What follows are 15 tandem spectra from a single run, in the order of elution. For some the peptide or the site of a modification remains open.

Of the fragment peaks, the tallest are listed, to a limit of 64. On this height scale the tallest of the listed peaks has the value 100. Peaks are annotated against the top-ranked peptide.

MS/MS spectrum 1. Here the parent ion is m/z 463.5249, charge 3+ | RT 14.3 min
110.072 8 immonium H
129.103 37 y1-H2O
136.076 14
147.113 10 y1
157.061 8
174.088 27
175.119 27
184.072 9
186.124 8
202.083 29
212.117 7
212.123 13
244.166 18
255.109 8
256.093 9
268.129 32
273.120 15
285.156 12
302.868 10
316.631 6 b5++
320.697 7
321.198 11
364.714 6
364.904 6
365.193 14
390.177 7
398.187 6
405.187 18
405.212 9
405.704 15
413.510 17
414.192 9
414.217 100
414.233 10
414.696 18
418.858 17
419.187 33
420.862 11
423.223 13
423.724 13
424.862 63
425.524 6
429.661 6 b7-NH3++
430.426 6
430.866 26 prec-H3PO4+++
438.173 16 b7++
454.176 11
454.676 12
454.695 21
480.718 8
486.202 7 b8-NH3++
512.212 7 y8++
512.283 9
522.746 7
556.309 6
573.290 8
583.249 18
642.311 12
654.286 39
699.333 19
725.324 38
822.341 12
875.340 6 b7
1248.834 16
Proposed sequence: NNHHEENISS[+79.9663]K 0.75; NNHHEENIS[+79.9663]SK 0.15

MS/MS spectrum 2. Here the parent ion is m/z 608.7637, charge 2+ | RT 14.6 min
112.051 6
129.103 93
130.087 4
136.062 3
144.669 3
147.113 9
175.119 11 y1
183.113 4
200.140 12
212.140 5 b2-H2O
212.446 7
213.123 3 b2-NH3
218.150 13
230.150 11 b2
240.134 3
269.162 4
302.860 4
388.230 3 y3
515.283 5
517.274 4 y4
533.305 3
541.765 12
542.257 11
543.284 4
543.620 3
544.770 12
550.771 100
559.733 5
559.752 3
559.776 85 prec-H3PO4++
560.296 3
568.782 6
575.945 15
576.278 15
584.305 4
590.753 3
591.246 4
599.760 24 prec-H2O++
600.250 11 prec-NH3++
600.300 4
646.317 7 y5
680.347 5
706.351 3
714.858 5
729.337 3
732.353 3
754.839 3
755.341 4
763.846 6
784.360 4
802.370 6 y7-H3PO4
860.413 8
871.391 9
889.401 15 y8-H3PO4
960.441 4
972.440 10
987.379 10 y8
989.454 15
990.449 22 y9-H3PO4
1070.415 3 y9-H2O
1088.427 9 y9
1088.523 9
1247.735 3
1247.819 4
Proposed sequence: KTSSS[+79.9663]EENVR 0.60; KTSS[+79.9663]SEENVR 0.40

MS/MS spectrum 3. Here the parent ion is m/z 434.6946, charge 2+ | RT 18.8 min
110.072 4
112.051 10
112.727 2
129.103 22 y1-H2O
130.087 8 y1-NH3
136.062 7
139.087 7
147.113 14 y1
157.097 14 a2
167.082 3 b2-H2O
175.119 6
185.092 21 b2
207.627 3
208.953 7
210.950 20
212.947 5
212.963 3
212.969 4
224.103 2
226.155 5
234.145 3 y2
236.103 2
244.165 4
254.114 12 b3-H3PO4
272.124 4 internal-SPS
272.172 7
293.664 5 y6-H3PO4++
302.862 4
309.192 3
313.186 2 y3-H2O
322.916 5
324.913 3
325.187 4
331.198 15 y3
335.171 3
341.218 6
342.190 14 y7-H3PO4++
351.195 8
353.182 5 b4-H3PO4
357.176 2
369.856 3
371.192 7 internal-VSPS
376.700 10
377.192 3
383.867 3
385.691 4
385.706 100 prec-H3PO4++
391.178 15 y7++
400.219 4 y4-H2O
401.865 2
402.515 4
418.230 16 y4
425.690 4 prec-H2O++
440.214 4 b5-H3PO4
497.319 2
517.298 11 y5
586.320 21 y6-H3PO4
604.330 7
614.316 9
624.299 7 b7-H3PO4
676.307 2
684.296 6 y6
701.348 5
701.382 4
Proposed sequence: SPS[+79.9663]VSPSK 0.95

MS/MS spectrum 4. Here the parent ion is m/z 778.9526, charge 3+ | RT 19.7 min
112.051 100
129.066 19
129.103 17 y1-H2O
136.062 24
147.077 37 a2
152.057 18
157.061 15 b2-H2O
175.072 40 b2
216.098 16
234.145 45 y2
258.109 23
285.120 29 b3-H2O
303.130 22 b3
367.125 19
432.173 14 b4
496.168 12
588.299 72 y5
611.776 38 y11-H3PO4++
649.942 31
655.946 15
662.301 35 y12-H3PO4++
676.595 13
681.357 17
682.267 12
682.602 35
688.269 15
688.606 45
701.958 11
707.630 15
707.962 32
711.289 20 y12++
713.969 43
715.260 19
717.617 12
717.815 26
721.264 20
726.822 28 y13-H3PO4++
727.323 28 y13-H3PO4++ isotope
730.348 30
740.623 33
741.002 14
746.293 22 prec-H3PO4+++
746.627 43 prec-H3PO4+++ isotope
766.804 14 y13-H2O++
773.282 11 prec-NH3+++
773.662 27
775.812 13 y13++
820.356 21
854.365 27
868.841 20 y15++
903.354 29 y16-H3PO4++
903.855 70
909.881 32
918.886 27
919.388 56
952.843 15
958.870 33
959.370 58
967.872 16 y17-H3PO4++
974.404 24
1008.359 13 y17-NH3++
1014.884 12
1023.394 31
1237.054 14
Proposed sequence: SSQES[+79.9663]GEETGS[+79.9663]QENHPQESK 0.85; SSQES[+79.9663]GEET[+79.9663]GSQENHPQESK 0.05

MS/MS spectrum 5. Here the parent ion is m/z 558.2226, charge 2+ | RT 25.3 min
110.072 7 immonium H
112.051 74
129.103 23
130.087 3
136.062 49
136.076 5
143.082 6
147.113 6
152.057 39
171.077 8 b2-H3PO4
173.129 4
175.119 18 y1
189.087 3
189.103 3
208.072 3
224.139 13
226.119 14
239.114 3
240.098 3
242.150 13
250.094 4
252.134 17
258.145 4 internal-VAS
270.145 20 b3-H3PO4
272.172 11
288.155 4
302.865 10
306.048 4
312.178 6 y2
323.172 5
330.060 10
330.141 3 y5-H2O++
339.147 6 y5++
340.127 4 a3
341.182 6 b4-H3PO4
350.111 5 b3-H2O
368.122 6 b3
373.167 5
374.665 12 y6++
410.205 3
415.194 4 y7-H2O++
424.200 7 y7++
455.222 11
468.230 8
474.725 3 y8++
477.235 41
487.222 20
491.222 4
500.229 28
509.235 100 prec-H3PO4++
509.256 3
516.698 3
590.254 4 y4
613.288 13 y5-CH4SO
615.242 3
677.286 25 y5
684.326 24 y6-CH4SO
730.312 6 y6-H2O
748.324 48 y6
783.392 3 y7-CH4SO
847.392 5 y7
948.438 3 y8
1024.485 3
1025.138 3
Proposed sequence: S[+79.9663]TVASM[+15.9949]MHR 0.55; S[+79.9663]TVASMM[+15.9949]HR 0.40

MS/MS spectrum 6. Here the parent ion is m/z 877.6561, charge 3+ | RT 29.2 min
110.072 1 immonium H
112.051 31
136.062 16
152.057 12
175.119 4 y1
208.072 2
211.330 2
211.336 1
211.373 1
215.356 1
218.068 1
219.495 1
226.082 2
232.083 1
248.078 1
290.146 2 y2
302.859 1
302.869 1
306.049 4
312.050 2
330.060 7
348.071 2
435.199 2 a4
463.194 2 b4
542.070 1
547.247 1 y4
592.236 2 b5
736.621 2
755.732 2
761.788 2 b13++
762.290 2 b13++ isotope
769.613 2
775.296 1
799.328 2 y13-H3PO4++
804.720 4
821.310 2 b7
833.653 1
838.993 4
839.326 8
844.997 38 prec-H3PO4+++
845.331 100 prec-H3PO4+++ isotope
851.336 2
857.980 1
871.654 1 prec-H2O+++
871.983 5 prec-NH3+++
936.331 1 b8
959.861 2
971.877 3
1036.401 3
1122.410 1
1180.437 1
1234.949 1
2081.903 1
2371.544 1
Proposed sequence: [-17.0265]-QVDHENDDADREDEEHS[+79.9663]QEDR 0.90

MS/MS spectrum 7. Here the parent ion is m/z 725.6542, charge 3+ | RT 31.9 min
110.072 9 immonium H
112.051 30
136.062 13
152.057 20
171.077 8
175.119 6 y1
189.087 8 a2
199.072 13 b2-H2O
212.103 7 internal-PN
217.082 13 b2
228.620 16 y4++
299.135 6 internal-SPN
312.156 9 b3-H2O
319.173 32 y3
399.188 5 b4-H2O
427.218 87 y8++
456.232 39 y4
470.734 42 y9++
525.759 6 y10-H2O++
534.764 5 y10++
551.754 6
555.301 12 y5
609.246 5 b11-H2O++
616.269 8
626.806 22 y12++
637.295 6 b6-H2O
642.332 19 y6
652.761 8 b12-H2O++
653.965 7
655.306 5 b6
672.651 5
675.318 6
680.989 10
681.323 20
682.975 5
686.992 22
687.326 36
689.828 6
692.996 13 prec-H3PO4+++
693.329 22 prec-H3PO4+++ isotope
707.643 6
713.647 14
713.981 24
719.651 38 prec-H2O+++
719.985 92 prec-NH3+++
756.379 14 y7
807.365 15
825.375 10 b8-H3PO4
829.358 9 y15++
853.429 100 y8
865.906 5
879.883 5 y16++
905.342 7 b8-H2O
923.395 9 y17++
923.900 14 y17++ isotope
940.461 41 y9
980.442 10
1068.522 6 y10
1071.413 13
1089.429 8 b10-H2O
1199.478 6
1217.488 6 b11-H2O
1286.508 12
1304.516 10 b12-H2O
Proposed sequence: ESLSTHTS[+79.9663]PSQSPNSVHGSR 0.80; ESLSTHT[+79.9663]SPSQSPNSVHGSR 0.20

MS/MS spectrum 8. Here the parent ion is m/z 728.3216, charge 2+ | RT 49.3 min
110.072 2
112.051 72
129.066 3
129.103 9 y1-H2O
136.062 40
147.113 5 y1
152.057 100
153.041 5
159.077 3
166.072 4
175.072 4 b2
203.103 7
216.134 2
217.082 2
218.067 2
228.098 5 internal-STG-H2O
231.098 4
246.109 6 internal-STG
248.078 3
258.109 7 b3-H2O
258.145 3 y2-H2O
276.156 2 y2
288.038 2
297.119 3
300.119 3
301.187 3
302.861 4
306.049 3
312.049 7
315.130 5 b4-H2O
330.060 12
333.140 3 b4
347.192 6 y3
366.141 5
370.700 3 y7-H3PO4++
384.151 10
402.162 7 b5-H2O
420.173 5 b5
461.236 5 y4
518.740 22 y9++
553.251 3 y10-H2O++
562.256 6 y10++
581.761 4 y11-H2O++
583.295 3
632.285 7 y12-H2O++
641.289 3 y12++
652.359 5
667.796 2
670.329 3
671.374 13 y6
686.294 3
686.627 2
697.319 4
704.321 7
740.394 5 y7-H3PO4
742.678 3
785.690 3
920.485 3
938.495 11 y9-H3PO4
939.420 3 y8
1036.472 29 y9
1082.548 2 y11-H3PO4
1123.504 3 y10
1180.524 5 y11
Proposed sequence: SSTGSPTS[+79.9663]PLNAEK 0.99

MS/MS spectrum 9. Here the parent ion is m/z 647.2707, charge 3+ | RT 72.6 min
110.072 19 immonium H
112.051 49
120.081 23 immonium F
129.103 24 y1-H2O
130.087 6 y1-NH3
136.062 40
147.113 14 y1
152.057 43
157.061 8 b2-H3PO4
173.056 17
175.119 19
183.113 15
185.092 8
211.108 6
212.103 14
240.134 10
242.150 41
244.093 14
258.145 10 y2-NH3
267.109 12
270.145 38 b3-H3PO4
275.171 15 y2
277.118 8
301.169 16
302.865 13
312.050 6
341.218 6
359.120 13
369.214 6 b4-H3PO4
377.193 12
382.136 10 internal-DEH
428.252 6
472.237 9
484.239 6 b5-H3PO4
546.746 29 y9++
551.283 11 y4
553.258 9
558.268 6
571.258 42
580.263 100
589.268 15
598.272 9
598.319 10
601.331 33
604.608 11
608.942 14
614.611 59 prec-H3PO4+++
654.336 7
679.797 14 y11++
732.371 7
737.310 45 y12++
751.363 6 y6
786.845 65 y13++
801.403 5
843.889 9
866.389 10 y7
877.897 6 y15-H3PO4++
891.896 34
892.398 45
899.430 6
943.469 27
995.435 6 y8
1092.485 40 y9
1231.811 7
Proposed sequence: SS[+79.9663]LVDEHPEDAEFEQK 0.70; S[+79.9663]SLVDEHPEDAEFEQK 0.25

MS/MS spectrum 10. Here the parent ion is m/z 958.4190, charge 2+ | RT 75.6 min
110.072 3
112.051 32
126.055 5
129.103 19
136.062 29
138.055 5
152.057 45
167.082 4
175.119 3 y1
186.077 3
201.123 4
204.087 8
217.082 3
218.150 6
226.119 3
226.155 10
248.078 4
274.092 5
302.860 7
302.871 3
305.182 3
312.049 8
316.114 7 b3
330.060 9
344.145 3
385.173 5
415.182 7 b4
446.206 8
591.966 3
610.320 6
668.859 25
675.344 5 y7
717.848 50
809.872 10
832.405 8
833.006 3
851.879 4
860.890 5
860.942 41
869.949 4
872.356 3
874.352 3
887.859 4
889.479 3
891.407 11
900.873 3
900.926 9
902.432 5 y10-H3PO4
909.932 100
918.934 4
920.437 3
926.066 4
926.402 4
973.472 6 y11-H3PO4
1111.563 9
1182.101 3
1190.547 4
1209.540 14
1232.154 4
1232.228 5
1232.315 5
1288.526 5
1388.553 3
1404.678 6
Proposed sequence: ADEVTLSEAGS[+79.9663]TAGAAETR 0.40; ADEVTLSEAGST[+79.9663]AGAAETR 0.25; ADEVTLS[+79.9663]EAGSTAGAAETR 0.15; ADEVT[+79.9663]LSEAGSTAGAAETR 0.05; something else 0.15

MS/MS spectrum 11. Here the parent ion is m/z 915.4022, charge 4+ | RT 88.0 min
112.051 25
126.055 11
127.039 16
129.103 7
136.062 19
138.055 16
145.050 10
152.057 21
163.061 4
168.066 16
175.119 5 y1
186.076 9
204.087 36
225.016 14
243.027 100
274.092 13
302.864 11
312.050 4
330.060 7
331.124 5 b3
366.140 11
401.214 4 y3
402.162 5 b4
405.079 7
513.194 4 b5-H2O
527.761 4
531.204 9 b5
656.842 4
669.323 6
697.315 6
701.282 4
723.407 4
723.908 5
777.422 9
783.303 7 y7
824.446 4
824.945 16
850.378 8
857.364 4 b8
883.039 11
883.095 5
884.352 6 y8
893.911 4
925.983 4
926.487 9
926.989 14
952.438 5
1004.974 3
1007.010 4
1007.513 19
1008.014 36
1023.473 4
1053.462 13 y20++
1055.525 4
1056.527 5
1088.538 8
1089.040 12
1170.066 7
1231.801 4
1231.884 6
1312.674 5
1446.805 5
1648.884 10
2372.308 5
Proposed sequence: DSQAEPTQPEQAAEAPAEGGPQTNQLETGASS[+79.9663]PER 0.65; DSQAEPTQPEQAAEAPAEGGPQTNQLETGAS[+79.9663]SPER 0.25

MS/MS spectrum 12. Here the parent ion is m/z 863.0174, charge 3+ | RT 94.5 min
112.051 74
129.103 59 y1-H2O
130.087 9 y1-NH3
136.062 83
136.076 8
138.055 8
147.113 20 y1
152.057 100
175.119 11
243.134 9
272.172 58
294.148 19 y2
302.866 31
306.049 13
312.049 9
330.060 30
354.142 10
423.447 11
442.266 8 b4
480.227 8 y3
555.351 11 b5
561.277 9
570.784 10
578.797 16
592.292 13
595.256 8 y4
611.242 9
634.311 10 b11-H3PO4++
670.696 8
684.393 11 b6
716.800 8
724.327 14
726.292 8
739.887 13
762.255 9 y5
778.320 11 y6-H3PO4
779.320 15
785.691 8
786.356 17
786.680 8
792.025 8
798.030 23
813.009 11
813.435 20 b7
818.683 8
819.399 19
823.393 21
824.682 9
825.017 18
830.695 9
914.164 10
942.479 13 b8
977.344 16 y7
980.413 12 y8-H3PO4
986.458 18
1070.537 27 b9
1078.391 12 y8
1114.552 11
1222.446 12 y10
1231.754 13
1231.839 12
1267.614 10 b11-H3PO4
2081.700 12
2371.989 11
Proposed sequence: KIAELEEEQS[+79.9663]QGSTTNS[+79.9663]DWM[+15.9949]K 0.98

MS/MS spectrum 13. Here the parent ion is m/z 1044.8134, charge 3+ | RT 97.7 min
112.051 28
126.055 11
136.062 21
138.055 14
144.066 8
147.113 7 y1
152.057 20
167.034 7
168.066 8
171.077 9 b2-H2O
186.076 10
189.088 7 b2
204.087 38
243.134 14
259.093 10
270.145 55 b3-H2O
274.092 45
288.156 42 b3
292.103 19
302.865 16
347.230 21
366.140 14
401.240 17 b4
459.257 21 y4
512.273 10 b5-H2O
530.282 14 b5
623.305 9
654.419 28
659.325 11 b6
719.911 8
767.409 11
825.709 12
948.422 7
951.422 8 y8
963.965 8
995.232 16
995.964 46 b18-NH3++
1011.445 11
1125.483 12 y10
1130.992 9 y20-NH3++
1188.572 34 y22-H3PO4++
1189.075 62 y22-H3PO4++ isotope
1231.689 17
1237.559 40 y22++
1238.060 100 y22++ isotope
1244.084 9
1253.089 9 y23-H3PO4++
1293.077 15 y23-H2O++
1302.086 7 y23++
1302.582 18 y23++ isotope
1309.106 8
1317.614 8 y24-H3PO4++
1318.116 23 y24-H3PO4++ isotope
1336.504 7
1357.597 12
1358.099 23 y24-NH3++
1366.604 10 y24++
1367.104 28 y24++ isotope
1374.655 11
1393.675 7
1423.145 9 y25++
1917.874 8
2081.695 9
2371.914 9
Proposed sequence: STVLEEPVQEDATQETHISSPVES[+79.9663]PSQK 0.80; something else 0.20

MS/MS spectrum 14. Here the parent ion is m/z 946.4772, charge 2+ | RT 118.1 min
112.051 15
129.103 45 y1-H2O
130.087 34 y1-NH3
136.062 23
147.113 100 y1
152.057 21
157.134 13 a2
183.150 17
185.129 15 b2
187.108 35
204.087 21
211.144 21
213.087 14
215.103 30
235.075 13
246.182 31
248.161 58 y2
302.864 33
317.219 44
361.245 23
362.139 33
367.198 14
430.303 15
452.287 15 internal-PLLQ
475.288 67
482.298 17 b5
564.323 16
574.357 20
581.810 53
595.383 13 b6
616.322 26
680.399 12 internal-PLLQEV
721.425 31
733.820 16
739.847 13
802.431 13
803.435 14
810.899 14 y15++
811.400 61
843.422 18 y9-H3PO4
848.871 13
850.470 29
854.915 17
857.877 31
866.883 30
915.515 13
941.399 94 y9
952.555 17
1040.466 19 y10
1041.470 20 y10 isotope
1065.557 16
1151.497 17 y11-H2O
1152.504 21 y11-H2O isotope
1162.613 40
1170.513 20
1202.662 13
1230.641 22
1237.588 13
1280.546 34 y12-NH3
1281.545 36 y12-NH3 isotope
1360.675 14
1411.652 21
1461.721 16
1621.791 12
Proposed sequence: ALSPLLQEVPSASSS[+79.9663]PTK 0.50; ALSPLLQEVPSASS[+79.9663]SPTK 0.25; ALSPLLQEVPSAS[+79.9663]SSPTK 0.15; something else 0.10

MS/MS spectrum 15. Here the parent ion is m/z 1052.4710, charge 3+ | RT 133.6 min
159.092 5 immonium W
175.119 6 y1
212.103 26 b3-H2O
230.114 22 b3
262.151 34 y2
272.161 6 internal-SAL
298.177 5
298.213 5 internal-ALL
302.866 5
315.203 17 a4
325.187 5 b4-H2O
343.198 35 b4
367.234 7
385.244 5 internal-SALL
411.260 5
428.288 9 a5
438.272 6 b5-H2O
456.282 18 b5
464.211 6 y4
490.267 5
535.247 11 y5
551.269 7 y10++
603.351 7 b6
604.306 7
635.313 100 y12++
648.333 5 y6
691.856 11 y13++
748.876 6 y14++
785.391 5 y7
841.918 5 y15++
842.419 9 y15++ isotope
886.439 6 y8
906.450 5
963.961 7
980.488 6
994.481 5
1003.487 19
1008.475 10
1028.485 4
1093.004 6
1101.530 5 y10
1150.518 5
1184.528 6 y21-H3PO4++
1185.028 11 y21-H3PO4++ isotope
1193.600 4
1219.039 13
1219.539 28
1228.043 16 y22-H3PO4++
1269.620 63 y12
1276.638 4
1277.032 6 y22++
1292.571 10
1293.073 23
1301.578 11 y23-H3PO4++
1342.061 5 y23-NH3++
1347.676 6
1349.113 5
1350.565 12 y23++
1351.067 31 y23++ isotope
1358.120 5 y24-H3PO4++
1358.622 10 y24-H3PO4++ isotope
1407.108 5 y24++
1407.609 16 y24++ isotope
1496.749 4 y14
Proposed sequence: ASALLFSS[+79.9663]DEEDQWNIPASQTHLASDSR 0.95

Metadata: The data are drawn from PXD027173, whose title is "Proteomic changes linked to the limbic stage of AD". Sample species: Homo sapiens. Postmortem brain regions affected in the limbic stage of Alzheimer's disease (Braak III-IV) were compared with control brains by global proteomics, acetylation stoichiometry and phosphoproteomics. The regions are total hippocampus, CA1, entorhinal cortex and perirhinal cortex. Only 7 runs are deposited here, all from Alzheimer's disease tissue, mostly phosphoproteome runs. Sample conditions: material: brain tissue, entorhinal cortex; clinical group: Alzheimer's disease (Braak stage III-IV); extract: Fe(III)-IMAC phosphopeptide enrichment. The proteins underwent trypsin digestion. MS instrument: Q Exactive HF | fragmentation: HCD.